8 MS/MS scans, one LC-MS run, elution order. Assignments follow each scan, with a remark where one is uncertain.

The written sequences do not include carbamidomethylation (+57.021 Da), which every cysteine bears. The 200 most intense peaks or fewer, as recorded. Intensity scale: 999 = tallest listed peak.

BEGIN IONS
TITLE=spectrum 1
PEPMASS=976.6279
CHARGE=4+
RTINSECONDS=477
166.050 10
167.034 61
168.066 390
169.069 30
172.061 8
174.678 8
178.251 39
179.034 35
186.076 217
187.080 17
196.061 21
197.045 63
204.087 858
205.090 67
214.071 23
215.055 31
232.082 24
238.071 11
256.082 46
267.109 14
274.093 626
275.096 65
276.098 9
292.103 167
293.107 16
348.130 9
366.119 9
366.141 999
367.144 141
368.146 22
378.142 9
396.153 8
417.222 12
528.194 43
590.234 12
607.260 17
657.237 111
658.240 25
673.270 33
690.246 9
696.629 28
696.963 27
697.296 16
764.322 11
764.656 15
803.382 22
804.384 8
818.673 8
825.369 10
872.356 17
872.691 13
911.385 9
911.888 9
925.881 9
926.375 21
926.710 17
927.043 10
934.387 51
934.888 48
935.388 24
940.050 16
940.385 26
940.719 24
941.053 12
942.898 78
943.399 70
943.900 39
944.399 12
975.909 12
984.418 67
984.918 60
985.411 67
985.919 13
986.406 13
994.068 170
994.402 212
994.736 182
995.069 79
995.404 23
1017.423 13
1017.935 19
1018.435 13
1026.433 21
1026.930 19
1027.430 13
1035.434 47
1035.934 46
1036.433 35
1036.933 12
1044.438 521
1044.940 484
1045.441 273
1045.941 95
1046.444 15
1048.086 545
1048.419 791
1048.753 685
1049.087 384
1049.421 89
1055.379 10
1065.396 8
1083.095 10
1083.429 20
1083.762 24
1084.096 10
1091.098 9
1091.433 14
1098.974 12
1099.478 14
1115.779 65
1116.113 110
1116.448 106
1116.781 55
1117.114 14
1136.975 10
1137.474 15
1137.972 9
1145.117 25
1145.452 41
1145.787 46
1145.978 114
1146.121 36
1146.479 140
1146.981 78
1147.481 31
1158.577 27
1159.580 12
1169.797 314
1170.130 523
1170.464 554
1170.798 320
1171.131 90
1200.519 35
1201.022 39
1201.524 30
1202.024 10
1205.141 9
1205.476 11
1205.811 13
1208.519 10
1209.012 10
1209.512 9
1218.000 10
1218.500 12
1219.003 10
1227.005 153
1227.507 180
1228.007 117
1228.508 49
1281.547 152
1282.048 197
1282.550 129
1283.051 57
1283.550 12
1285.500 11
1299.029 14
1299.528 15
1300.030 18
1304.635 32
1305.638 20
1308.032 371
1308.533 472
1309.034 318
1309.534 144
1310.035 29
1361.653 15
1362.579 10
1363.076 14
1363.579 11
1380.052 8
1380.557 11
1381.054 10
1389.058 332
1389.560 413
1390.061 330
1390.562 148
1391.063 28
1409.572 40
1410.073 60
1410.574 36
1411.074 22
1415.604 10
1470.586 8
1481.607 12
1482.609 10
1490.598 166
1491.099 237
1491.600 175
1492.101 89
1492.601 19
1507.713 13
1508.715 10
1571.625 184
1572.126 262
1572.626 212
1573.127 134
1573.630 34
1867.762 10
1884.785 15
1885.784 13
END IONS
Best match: no reliable match

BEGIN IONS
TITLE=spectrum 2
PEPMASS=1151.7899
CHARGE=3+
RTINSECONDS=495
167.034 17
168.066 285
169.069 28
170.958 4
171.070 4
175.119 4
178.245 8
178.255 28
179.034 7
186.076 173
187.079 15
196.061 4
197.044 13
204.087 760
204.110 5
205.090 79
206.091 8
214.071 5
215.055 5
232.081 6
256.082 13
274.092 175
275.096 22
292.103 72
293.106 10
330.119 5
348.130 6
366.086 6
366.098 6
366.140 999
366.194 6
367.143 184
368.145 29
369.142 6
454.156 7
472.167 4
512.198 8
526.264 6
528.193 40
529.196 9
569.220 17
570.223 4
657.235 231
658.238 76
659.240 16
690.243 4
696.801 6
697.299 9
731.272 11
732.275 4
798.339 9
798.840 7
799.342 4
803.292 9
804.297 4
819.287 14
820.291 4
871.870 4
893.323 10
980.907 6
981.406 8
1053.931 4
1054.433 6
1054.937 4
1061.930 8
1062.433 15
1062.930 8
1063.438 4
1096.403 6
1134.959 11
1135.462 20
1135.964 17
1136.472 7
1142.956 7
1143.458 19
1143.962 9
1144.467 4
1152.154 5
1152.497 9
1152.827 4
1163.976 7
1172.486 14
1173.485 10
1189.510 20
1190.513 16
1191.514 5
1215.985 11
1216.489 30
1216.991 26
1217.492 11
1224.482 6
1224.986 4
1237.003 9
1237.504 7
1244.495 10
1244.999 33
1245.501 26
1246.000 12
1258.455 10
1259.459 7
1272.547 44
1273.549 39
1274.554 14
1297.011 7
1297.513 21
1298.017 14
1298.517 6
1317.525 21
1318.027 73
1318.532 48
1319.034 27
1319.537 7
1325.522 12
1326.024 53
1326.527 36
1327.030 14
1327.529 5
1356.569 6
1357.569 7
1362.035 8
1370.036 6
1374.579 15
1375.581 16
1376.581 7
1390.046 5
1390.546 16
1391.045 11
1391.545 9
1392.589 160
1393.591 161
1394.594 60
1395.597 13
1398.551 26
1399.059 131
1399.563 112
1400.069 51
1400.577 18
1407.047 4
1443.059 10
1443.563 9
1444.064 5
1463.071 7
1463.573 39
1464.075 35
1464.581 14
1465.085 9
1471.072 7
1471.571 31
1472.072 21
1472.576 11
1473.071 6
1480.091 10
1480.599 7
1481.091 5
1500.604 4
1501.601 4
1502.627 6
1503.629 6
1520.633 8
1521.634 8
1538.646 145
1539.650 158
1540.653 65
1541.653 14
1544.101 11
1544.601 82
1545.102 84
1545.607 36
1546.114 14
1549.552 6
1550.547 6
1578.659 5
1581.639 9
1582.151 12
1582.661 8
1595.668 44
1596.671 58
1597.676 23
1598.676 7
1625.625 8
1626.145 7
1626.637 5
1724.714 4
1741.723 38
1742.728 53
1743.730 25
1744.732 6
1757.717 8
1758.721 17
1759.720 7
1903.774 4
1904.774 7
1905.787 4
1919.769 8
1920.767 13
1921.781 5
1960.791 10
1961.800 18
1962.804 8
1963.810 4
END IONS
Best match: not identified

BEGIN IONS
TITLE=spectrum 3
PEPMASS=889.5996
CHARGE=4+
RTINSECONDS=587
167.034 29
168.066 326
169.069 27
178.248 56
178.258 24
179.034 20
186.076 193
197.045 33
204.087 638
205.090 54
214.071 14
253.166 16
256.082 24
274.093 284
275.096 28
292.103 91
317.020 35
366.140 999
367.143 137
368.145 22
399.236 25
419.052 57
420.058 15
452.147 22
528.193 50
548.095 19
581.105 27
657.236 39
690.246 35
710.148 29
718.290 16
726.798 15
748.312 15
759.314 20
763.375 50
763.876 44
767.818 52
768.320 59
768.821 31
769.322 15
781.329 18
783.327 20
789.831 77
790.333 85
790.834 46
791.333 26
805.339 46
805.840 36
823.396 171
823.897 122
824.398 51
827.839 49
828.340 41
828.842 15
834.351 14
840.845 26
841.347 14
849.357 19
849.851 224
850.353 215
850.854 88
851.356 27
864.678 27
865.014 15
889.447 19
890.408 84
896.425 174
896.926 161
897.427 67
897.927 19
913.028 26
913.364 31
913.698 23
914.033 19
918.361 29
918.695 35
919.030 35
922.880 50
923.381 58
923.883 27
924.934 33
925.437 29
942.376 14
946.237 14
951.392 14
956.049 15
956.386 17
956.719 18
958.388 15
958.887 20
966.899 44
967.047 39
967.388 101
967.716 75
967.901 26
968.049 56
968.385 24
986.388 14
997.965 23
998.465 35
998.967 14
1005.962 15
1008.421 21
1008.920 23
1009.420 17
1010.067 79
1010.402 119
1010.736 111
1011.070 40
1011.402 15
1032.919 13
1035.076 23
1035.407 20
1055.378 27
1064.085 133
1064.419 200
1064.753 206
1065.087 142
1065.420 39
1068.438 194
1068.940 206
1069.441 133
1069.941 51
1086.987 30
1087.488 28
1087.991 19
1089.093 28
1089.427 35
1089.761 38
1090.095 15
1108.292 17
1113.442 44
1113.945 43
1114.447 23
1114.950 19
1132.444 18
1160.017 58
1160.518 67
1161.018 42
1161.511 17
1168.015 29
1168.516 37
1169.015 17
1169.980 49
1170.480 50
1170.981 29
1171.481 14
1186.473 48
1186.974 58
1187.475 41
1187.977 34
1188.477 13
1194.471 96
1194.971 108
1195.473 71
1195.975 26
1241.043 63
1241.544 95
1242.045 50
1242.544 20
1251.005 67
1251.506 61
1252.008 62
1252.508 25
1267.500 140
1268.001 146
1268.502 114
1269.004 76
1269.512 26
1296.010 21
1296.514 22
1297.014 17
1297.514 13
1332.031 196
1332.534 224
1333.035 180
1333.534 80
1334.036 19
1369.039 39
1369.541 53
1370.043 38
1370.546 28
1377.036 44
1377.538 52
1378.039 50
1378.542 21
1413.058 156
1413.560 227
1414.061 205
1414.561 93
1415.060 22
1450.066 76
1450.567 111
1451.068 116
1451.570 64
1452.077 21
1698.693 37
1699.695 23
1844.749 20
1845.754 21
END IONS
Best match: unassigned

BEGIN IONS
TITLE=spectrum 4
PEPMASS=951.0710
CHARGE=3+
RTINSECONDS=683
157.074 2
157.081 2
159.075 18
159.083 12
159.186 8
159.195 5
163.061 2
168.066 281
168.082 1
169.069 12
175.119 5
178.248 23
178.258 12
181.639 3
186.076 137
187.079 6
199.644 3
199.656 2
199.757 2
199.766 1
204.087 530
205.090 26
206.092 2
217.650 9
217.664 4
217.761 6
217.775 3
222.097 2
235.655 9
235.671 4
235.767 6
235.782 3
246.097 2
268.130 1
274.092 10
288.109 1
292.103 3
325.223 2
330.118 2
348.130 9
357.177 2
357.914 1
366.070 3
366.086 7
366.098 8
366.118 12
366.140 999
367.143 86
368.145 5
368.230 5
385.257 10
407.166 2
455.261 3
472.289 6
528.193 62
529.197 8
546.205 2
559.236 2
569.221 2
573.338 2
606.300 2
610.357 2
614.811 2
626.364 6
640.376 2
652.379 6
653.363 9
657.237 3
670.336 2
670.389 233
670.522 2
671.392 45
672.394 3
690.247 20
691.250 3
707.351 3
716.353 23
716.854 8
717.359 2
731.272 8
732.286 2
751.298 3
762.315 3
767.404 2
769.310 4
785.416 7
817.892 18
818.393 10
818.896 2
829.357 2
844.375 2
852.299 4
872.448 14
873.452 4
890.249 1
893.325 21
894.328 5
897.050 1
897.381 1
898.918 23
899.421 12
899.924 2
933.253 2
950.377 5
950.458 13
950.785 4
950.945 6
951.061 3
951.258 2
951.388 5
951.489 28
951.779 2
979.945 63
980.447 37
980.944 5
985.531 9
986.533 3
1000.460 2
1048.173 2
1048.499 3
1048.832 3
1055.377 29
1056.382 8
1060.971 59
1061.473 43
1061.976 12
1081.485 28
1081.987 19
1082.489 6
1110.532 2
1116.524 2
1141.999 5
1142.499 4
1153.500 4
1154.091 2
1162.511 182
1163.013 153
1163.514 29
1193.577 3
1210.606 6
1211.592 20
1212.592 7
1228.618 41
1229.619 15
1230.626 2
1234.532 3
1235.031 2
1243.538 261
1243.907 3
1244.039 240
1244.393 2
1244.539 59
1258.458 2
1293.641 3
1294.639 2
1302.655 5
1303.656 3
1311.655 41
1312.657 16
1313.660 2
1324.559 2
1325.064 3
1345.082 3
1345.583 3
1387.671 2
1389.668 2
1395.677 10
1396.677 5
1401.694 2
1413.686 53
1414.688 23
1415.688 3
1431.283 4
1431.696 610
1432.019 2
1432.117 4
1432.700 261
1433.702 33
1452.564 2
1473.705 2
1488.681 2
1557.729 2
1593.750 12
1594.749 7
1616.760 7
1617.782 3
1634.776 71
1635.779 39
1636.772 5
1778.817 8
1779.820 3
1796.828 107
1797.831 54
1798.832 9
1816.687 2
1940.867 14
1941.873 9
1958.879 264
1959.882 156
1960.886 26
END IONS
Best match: EN[Glycan:HexNAc4Hex5]ISDPTSPLR (highly likely, 90%)
Mass error: +0.0 ppm; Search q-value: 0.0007; Protein match: Immunoglobulin J chain (JCHAIN, P01591); Location: 70-80
What each peak is: ox HexHexNAc (366.14); Y1 (1431.70); ox HexNAc (204.09); ox HexNAc-2H2O (168.07); Y4 (1958.88); Y1 iso1 (1432.70); y6 (670.39); Y4 iso1 (1959.88); ox HexNAc-H2O (186.08); Y3 (1796.83); ox HexHexNAc iso1 (367.14); Y2 (1634.78); Y4 2+ (979.95); ox Hex2HexNAc (528.19); Y5 2+ (1060.97); Y3 iso1 (1797.83); y6 iso1 (671.39); Y5 2+ iso1 (1061.47); Y0 (1228.62); Y2 iso1 (1635.78); Y4 2+ iso1 (980.45); Y1 iso2 (1433.70); ox HexNAc iso1 (205.09); Y4 iso2 (1960.89); Y1 2+ (716.35); Y3 2+ (898.92); Y2 2+ (817.89); Y0 iso1 (1229.62); y8 (872.45); Y3 2+ iso1 (899.42); Y5 2+ iso2 (1061.98); ox HexNAc-2H2O iso1 (169.07); y3 (385.26); Y2 2+ iso1 (818.39); Y3 iso2 (1798.83); Y1 2+ iso1 (716.85); ox Hex2HexNAc iso1 (529.20); ox HexNAc-H2O iso1 (187.08); Y2 iso2 (1636.77); ox HexHexNAc iso2 (368.15); Y4 2+ iso2 (980.94); y8 iso1 (873.45); y6 iso2 (672.39); Y2 2+ iso2 (818.90); Y3 2+ iso2 (899.92); Y1 2+ iso2 (717.36); Y0 iso2 (1230.63); ox HexNAc iso2 (206.09)

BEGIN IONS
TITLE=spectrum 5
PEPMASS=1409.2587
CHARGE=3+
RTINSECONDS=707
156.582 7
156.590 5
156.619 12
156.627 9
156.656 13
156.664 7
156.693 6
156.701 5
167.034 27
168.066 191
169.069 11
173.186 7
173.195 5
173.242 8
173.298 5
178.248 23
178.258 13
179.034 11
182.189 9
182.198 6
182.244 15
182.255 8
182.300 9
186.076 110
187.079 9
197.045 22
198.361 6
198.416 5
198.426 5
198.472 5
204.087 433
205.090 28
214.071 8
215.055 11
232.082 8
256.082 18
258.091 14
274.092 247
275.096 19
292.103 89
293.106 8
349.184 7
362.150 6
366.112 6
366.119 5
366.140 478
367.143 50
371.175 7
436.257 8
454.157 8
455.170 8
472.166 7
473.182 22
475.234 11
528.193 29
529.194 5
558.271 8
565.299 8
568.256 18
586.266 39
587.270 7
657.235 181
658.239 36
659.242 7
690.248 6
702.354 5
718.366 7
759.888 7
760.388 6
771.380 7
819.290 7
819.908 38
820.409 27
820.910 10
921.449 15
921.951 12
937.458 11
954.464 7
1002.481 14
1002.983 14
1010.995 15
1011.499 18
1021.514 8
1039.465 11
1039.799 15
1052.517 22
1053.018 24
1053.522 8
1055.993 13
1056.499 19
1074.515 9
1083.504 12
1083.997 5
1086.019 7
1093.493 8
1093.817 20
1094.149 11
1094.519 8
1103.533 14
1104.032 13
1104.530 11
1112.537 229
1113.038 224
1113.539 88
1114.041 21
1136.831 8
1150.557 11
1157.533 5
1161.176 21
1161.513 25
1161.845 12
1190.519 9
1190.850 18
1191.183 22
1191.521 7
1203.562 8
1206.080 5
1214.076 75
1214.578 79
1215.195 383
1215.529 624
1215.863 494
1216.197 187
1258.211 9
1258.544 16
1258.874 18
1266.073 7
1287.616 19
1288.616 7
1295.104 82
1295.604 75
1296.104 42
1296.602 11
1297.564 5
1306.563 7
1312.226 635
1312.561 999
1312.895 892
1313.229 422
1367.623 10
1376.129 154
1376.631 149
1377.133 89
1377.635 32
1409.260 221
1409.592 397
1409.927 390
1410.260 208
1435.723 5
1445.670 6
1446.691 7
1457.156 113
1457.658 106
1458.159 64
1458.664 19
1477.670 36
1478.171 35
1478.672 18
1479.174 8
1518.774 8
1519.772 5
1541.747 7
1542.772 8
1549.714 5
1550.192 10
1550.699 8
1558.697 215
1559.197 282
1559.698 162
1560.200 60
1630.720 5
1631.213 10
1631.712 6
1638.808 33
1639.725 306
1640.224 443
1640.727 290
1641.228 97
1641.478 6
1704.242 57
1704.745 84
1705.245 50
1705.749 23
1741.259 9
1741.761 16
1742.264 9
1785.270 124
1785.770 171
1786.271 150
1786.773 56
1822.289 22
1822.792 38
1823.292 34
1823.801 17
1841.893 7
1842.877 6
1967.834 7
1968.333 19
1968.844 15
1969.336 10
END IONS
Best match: IPCSQPPQIEHGTIN[Glycan:HexNAc4Hex5NeuAc2]SSR (highly likely, 90%)
Mass error: +0.5 ppm; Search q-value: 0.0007; Protein match: Complement factor H (CFH, P08603); Location: 868-885
What each peak is: ox HexHexNAc (366.14); ox HexNAc (204.09); precursor 3+ iso1 (1409.59); precursor 3+ iso2 (1409.93); ox NeuAc-H2O (274.09); Y1 2+ (1112.54); Y1 2+ iso1 (1113.04); precursor 3+ (1409.26); precursor 3+ iso3 (1410.26); ox HexNAc-2H2O (168.07); ox HexHexNAcNeuAc (657.24); Y4 2+ (1376.13); Y4 2+ iso1 (1376.63); Y5 2+ (1457.16); ox HexNAc-H2O (186.08); Y5 2+ iso1 (1457.66); Y4 2+ iso2 (1377.13); ox NeuAc (292.10); Y1 2+ iso2 (1113.54); Y3 2+ (1295.10); Y2 2+ iso1 (1214.58); Y3 2+ iso1 (1295.60); Y2 2+ (1214.08); Y5 2+ iso2 (1458.16); ox HexHexNAc iso1 (367.14); Y3 2+ iso2 (1296.10); b5 (586.27); ox HexHexNAcNeuAc iso1 (658.24); Y4 2+ iso3 (1377.64); ox Hex2HexNAc (528.19); ox HexNAc iso1 (205.09); PCSQ internal (473.18); Y1 2+ iso3 (1114.04); b11 (1287.62); ox NeuAc-H2O iso1 (275.10); Y5 2+ iso3 (1458.66); Y0 2+ iso1 (1011.50); b5-H2O (568.26); Y0 2+ (1011.00); PC internal (258.09); ox HexNAc-2H2O iso1 (169.07); Y3 2+ iso3 (1296.60); b10 (1150.56); ox HexNAc-H2O iso1 (187.08); b9 (1021.51); PPQIE internal (565.30); PPQI internal (436.26); ox NeuAc iso1 (293.11); a5 (558.27); y17 2+ (954.46); b14-NH3 2+ (771.38); b11 iso1 (1288.62); b3 (371.18); b5 iso1 (587.27); y13 2+ (718.37); b14-NH3 (1541.75); y3 (349.18); ox HexHexNAcNeuAc iso2 (659.24); PPQIEH internal (702.35); ox Hex2HexNAc iso1 (529.19)

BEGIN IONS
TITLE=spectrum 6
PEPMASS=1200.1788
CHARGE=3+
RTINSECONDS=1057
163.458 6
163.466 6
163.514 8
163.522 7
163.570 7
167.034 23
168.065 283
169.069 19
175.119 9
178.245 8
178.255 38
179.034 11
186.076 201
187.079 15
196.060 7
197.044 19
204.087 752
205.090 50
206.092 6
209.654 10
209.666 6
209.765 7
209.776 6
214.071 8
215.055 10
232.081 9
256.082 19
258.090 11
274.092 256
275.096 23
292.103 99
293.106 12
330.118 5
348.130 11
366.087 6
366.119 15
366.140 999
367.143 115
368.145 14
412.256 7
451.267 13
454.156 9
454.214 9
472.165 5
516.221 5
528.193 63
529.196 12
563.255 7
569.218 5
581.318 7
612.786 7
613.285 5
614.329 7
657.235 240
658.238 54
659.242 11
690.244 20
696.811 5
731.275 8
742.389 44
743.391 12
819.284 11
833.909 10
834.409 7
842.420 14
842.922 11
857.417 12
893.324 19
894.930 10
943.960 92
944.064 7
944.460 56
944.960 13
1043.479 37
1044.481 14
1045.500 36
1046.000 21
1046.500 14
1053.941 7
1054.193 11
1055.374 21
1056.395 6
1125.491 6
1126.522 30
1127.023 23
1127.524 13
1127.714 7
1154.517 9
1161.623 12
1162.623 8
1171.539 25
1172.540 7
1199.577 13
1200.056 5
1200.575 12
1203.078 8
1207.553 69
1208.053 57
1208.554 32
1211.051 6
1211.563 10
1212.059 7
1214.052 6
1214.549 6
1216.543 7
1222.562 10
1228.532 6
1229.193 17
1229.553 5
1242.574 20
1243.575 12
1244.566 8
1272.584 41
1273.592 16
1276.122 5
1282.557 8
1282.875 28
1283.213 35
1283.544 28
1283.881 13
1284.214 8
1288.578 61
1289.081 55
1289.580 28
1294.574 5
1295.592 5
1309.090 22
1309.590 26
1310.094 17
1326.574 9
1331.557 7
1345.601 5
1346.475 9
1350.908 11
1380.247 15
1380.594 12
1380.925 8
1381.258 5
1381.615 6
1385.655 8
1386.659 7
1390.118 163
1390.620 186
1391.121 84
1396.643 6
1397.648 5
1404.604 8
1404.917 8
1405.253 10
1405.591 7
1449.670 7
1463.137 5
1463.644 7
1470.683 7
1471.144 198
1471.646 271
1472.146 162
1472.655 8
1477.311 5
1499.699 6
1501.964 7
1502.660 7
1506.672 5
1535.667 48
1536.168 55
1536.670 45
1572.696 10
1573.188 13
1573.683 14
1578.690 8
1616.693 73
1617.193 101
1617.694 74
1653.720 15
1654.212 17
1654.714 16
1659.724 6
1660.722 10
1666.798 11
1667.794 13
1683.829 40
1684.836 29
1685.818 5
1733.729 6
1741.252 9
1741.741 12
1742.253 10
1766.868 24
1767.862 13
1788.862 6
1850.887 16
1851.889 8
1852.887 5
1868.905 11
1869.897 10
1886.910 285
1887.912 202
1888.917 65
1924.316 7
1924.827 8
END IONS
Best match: LAN[Glycan:HexNAc4Hex5NeuAc1]LTQGEDQYYLR with an M+1 precursor (highly likely, 90%)
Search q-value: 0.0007; Protein match: Clusterin (CLU, P10909); Location: 372-385
What each peak is: ox HexHexNAc (366.14); ox HexNAc (204.09); Y1 (1886.91); ox HexNAc-2H2O (168.07); ox NeuAc-H2O (274.09); ox HexHexNAcNeuAc (657.24); Y1 iso1 (1887.91); ox HexNAc-H2O (186.08); ox HexHexNAc iso1 (367.14); ox NeuAc (292.10); Y1 2+ (943.96); Y4 2+ (1207.55); Y1 iso2 (1888.92); ox Hex2HexNAc (528.19); Y5 2+ (1288.58); Y4 2+ iso1 (1208.05); Y1 2+ iso1 (944.46); Y5 2+ iso1 (1289.08); ox HexHexNAcNeuAc iso1 (658.24); ox HexNAc iso1 (205.09); y5 (742.39); y10 (1272.58); Y0 (1683.83); y8 (1043.48); Y2 2+ (1045.50); Y4 2+ iso2 (1208.55); Y3 2+ (1126.52); Y0 iso1 (1684.84); Y5 2+ iso2 (1289.58); y9 (1171.54); Y3 2+ iso1 (1127.02); ox NeuAc-H2O iso1 (275.10); Y2 2+ iso1 (1046.00); ox HexNAc-2H2O iso1 (169.07); y10 iso1 (1273.59); ox HexNAc-H2O iso1 (187.08); Y2 2+ iso2 (1046.50); Y0 2+ (842.42); y8 iso1 (1044.48); ox HexHexNAc iso2 (368.15); Y1 2+ iso2 (944.96); Y3 2+ iso2 (1127.52); y3 (451.27); ox NeuAc iso1 (293.11); y5 iso1 (743.39); y6 (857.42); ox Hex2HexNAc iso1 (529.20); Y0 2+ iso1 (842.92); ox HexHexNAcNeuAc iso2 (659.24); y9 iso1 (1172.54); ox HexNAc iso2 (206.09)

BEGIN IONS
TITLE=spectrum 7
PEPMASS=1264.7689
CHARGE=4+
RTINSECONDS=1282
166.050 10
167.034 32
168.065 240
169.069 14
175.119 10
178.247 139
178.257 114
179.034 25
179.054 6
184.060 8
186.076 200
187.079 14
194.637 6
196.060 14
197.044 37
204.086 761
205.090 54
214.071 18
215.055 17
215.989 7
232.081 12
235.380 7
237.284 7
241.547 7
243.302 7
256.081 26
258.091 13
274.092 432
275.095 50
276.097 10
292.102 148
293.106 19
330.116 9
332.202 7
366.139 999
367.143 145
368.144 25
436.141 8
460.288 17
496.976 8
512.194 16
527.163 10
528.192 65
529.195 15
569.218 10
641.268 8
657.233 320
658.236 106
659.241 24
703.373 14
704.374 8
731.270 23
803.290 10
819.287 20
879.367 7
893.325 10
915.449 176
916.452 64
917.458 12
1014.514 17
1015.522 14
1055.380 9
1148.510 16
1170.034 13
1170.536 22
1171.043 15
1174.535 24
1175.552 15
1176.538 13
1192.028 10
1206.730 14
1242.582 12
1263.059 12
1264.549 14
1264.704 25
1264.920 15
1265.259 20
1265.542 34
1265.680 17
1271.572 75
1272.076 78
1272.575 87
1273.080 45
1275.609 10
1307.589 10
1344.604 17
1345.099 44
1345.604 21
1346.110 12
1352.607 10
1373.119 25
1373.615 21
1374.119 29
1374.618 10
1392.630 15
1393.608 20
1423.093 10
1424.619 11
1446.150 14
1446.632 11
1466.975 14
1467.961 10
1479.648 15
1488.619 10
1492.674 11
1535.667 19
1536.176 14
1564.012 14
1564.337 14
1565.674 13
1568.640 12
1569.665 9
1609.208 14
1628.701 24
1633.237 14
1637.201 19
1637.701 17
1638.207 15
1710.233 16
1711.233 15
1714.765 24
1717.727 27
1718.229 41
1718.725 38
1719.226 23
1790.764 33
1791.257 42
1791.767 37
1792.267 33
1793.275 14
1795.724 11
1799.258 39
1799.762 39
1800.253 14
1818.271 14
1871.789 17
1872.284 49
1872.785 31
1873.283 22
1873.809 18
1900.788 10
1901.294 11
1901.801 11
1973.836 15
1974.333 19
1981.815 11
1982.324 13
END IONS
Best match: GLTFQQN[Glycan:HexNAc5Hex6Fuc1NeuAc2]ASSMCVPDQDTAIR with an M+1 precursor (highly likely, 90%)
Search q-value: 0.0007
What each peak is: ox HexHexNAc (366.14); ox HexNAc (204.09); ox NeuAc-H2O (274.09); ox HexHexNAcNeuAc (657.23); ox HexNAc-2H2O (168.07); ox HexNAc-H2O (186.08); y8 (915.45); ox NeuAc (292.10); ox HexHexNAc iso1 (367.14); ox HexHexNAcNeuAc iso1 (658.24); Y1 2+ iso2 (1272.58); Y1 2+ iso1 (1272.08); Y1 2+ (1271.57); ox Hex2HexNAc (528.19); y8 iso1 (916.45); ox HexNAc iso1 (205.09); ox NeuAc-H2O iso1 (275.10); Y1 2+ iso3 (1273.08); Y1+Fuc 2+ iso1 (1345.10); Y2 2+ iso2 (1374.12); ox HexHexNAc iso2 (368.14); Y2 2+ (1373.12); y10 (1174.54); ox HexHexNAcNeuAc iso2 (659.24); Y0 2+ iso1 (1170.54); Y1+Fuc 2+ iso2 (1345.60); Y2 2+ iso1 (1373.62); ox NeuAc iso1 (293.11); Y1+Fuc 2+ (1344.60); y4 (460.29); y9 (1014.51); b11-NH3 (1148.51); ox HexHexNAcFuc (512.19); y13 (1479.65); ox Hex2HexNAc iso1 (529.20); y12 (1392.63); Y0 2+ iso2 (1171.04); y6 (703.37); ox HexNAc-H2O iso1 (187.08); ox HexNAc-2H2O iso1 (169.07); y9 iso1 (1015.52); Y2+Fuc 2+ (1446.15); Y0 2+ (1170.03); Y1+Fuc 2+ iso3 (1346.11); y8 iso2 (917.46); b13 (1424.62); ox NeuAc-H2O iso2 (276.10); Y2 2+ iso3 (1374.62); y6 iso1 (704.37)

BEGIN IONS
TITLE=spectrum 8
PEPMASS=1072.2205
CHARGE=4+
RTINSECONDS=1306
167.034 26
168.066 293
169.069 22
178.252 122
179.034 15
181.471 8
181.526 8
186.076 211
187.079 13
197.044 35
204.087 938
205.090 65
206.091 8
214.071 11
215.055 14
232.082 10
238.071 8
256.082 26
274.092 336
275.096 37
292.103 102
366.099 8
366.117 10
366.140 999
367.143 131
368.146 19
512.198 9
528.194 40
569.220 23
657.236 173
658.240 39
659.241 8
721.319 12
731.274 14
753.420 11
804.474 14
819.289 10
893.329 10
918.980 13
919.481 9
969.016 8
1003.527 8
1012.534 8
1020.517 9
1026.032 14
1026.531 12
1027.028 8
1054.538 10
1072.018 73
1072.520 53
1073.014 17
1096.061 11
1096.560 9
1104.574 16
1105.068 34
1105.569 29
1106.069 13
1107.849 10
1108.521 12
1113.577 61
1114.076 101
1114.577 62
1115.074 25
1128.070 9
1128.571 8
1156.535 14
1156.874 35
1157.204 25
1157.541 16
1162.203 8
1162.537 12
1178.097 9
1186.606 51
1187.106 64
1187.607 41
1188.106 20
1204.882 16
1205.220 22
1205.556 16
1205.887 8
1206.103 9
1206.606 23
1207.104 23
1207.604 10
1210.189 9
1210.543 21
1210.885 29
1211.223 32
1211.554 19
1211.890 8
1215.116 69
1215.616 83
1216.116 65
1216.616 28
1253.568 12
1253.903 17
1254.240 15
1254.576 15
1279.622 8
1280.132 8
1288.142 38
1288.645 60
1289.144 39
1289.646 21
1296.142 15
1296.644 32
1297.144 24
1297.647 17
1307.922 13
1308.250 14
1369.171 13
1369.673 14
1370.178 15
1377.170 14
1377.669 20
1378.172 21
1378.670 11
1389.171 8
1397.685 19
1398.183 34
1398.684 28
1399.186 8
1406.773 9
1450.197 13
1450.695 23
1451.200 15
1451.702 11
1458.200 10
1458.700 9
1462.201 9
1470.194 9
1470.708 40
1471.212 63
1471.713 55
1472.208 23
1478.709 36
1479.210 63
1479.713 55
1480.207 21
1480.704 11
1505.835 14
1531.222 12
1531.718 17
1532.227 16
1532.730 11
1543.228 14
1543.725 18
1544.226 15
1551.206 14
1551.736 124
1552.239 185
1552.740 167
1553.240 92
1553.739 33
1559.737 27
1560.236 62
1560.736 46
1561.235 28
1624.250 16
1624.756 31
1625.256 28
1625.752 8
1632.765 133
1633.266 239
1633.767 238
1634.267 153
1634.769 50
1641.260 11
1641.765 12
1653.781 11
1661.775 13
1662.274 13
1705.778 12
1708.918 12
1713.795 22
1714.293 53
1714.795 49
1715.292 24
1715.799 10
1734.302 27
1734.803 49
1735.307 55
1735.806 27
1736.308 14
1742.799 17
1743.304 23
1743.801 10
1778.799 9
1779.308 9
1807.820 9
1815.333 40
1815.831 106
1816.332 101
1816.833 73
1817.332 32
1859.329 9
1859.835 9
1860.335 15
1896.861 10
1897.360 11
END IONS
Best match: unknown

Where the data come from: Taxon: Homo sapiens. The sample: material: blood plasma IgG; clinical group: healthy control. Proteins were digested with trypsin. Fragmentation by HCD; spectra measured on Orbitrap Fusion Lumos.